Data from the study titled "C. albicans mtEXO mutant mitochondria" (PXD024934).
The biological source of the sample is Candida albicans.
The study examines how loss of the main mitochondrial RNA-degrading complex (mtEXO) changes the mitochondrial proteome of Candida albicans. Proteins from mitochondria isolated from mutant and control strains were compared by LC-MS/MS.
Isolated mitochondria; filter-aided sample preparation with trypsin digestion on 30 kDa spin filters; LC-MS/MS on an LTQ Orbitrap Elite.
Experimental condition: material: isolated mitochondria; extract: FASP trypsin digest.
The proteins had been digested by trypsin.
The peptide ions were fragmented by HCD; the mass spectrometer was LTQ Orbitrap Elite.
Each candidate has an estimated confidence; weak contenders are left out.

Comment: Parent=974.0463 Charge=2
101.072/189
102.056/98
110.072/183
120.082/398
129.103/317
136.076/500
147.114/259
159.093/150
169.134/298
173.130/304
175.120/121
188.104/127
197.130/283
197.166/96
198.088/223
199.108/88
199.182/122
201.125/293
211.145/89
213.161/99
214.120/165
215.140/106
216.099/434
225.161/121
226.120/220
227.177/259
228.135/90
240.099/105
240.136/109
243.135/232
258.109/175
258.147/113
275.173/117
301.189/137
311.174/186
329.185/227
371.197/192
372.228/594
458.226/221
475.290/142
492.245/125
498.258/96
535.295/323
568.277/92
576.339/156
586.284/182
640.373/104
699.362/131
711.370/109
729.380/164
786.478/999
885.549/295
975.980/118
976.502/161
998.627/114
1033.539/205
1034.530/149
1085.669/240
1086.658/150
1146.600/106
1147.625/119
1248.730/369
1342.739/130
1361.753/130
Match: NTLEQIYSIVPLTTNLK (99%)
Modifications: none
Calculated monoisotopic mass: 1946.0724 Da
Matched intensity: 46%
Cleavages seen: 12 of 16
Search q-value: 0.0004
Protein: Exportin (CRM1, A0A1D8PRR9)
Residues: 275-291
Explained peaks:
101.072/189 [immonium Q]
102.056/98 [immonium E]
110.072/183 [?]
120.082/398 [?]
129.103/317 [y(1)-H2O]
136.076/500 [immonium Y]
147.114/259 [y(1)]
159.093/150 [?]
169.134/298 [?]
173.130/304 [?]
175.120/121 [?]
188.104/127 [a(2)]
197.130/283 [?]
197.166/96 [?]
198.088/223 [b(2)-H2O]
199.108/88 [?]
199.182/122 [?]
201.125/293 [?]
211.145/89 [?]
213.161/99 [?]
214.120/165 [?]
215.140/106 [?]
216.099/434 [b(2)]
225.161/121 [?]
226.120/220 [?]
227.177/259 [?]
228.135/90 [?]
240.099/105 [?]
240.136/109 [?]
243.135/232 [?]
258.109/175 [?]
258.147/113 [?]
275.173/117 [?]
301.189/137 [a(3)]
311.174/186 [b(3)-H2O]
329.185/227 [b(3)]
371.197/192 [int(LEQ)]
372.228/594 [?]
458.226/221 [b(4)]
475.290/142 [y(4)]
492.245/125 [int(QIYS)]
498.258/96 [?]
535.295/323 [?]
568.277/92 [b(5)-H2O]
576.339/156 [y(5)]
586.284/182 [b(5)]
640.373/104 [int(PLTTNL)]
699.362/131 [?]
711.370/109 [?]
729.380/164 [?]
786.478/999 [y(7)]
885.549/295 [y(8)]
975.980/118 [?]
976.502/161 [?]
998.627/114 [y(9)]
1033.539/205 [?]
1034.530/149 [?]
1085.669/240 [y(10)]
1086.658/150 [?]
1146.600/106 [?]
1147.625/119 [?]
1248.730/369 [y(11)]
1342.739/130 [?]
1361.753/130 [?]